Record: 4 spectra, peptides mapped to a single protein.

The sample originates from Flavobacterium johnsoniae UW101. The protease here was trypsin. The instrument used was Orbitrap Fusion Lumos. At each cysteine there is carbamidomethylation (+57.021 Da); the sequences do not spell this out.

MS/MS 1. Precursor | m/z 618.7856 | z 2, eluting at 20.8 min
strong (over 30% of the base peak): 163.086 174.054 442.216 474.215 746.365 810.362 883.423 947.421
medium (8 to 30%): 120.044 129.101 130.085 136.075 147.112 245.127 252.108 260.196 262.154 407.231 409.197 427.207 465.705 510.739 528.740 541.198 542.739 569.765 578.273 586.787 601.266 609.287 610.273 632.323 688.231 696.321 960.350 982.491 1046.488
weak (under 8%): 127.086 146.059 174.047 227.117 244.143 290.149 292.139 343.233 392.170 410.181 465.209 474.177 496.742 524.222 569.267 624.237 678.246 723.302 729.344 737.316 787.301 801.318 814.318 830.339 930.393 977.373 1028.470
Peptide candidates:
- W(kyn)VHNSSDM(ox)IK (strong, 90%)
Fragment assignments:
y8(2+) 474.215
y8 947.421
y7 810.362
y7-CH4SO 746.365
y8-CH4SO(2+) 442.216
y8-CH4SO 883.423
a1 163.086
y9 1046.488
y6 696.321
a2 262.154
y1 147.112
precursor-NH3(2+) 610.273
y9-CH4SO 982.491
y1-H2O 129.101
y6-CH4SO 632.323
int. HN 252.108
b3 427.207
y1-NH3 130.085
precursor-CH4SO(2+) 586.787
y8-NH3(2+) 465.705
y5 609.287
b3-H2O 409.197
y3 407.231
y2 260.196
b8-NH3 960.350
b8 977.373
y8-H2O(2+) 465.209
y3-CH4SO 343.233
b2 290.149
b7 830.339
y9-H2O 1028.470
b4-NH3 524.222
y8-NH3 930.393

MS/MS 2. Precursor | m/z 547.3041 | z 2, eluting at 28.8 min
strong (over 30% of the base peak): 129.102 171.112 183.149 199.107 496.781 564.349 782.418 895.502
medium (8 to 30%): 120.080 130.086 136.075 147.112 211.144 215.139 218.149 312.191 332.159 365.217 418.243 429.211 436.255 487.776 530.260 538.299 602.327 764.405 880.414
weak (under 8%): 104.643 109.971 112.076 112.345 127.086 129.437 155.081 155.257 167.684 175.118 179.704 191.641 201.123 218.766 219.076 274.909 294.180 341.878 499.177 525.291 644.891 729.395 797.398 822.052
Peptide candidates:
- TPIW(diox)KAFAK (strong, 90%)
Fragment assignments:
y5 564.349
y1-H2O 129.102
y8(2+) 496.781
y6 782.418
a2 171.112
int. PI-CO 183.149
b2 199.107
y7 895.502
y4 436.255
y1 147.112
precursor-H2O(2+) 538.299
b4 530.260
b3 312.191
y1-NH3 130.086
y2 218.149
y3 365.217
int. PI 211.144
int. PIW(diox) 429.211
y4-H2O 418.243
int. IW(diox) 332.159
imm F 120.080
b6 729.395
b3-H2O 294.180
y2-NH3 201.123

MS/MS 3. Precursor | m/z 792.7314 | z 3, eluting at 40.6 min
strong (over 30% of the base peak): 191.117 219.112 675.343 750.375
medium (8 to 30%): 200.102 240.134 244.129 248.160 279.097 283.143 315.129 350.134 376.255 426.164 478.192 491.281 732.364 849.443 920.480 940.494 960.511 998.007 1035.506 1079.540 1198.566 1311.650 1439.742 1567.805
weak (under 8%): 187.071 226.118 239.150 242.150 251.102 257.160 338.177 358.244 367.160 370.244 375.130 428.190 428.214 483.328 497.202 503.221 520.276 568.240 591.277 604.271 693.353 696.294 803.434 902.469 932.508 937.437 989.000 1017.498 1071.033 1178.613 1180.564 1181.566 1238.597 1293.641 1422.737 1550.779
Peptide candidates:
- AFYDAQIQKLYDAVGW(ox)DKTK (strong, 90%)
Fragment assignments:
a2 191.117
y6 750.375
b2 219.112
y5-H2O 675.343
y10 1198.566
y11 1311.650
y8 920.480
y9 1035.506
int. YD 279.097
y7 849.443
y3 376.255
int. DAQ 315.129
y12 1439.742
int. YDA 350.134
int. YDAQ 478.192
y18(2+) 1079.540
int. AQ 200.102
y6-H2O 732.364
y17(2+) 998.007
int. DK 244.129
y4 491.281
y2 248.160
y16(2+) 940.494
int. FYD 426.164
y13 1567.805
y5-H2O(2+) 338.177
y13-NH3 1550.779
y9-H2O 1017.498
int. QK 257.160
b6 696.294
int. YD-CO 251.102
int. QI 242.150
y18-NH3(2+) 1071.033
b10 1178.613
int. DA 187.071
y10-H2O+i 1181.566
int. KLYD 520.276
b4 497.202
int. DAQI 428.214
y11-H2O 1293.641
int. GW(ox)D 375.130
int. IQK 370.244
y10-H2O 1180.564
y17-H2O(2+) 989.000
b5 568.240
y3-H2O 358.244
y5 693.353
int. IQKL 483.328
y8-H2O 902.469
b8 937.437
y10-NH3(2+) 591.277
int. GW(ox)DK 503.221

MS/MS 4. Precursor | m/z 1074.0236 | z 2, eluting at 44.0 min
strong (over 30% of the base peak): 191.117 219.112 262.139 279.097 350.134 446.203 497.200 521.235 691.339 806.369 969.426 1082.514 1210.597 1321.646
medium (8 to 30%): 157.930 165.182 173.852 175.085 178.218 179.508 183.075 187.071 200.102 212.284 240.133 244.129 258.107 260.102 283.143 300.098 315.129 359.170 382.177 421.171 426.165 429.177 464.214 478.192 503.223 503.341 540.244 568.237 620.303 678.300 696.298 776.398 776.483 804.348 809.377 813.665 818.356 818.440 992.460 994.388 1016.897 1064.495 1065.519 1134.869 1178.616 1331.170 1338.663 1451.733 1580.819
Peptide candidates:
- AFYDAQIQKLYDAVGW(ox)DK (strong, 90%)
Fragment assignments:
y4 521.235
a2 191.117
b2 219.112
y6 691.339
y8 969.426
y3-H2O 446.203
y9 1082.514
y11-NH3 1321.646
y2 262.139
int. YDA 350.134
y7 806.369
int. YD 279.097
b4 497.200
y10 1210.597
y5 620.303
b10 1178.616
int. FYD 426.165
y11 1338.663
b9 1065.519
b6 696.298
b7 809.377
y12 1451.733
y9-H2O 1064.495
y3 464.214
b5 568.237
int. GW(ox) 260.102
int. YDAQ 478.192
y2-H2O 244.129
int. DAQ 315.129
a5 540.244
y4-H2O 503.223
int. AQ 200.102
b17-NH3(2+) 992.460
b3 382.177
int. VGW(ox) 359.170
int. DA 187.071

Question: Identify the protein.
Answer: Cytochrome c, class I (Fjoh_1634, A5FJF1).

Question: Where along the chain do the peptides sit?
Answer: WVHNSSDMIK (94-103), TPIWKAFAK (211-219), AFYDAQIQKLYDAVGWDK (316-333), AFYDAQIQKLYDAVGWDKTK (316-335).

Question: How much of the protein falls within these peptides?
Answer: Residues covered: 39; residues in the protein: 444; coverage: 9%.